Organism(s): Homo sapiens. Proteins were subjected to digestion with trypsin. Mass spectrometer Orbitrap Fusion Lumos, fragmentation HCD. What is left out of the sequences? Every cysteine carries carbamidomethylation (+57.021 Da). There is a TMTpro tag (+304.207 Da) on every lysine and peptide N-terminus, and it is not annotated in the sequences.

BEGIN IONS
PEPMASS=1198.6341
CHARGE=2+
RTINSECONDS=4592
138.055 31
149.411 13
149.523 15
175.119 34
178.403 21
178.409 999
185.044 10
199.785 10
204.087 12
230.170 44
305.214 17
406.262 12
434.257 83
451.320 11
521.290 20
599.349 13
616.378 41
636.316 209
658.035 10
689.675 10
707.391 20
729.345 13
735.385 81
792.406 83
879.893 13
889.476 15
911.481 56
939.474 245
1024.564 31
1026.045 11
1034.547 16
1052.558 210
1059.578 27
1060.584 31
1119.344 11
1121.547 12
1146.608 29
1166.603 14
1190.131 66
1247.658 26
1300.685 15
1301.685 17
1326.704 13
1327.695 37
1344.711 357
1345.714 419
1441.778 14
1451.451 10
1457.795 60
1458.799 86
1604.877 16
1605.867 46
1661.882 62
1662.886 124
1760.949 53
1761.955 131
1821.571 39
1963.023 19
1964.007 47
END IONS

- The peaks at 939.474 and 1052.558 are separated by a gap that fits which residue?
  Taking the difference yields 113.084, in agreement with leucine or isoleucine (L/I), residue mass 113.084.

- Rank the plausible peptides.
  ESDVGFIPTSGLSGENLITR
Probability correct: 0.99
Next best: none

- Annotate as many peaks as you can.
  y1 at 175.119 | y5 at 616.378 | y8 at 889.476 | y10 at 1059.578 | y11 at 1146.608 | y12 at 1247.658 | y13 at 1344.711 | y14 at 1457.795 | y15 at 1604.877 | y16 at 1661.882 | y17 at 1760.949 | y19 at 1963.023 | b1 at 434.257 | b2 at 521.290 | b3 at 636.316 | b4 at 735.385 | b5 at 792.406 | b6 at 939.474 | b7 at 1052.558 | y5-NH3 at 599.349 | y13-H2O at 1326.704 | y13-NH3 at 1327.695 | b7-H2O at 1034.547 | a1 at 406.262 | a4 at 707.391 | a6 at 911.481 | a7 at 1024.564 | precursor-NH3^2+ at 1190.131 | tag ion at 305.214 | y10 isotope at 1060.584 | y13 isotope at 1345.714 | y14 isotope at 1458.799 | y16 isotope at 1662.886

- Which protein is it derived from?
  HBS1-like protein (HBS1L, Q9Y450), residues 436 to 455.

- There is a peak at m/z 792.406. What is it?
  The peak at m/z 792.406 comes from b5, that is, the first 5 residues (ESDVG), charge 1+.

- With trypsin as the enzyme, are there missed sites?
  There are none.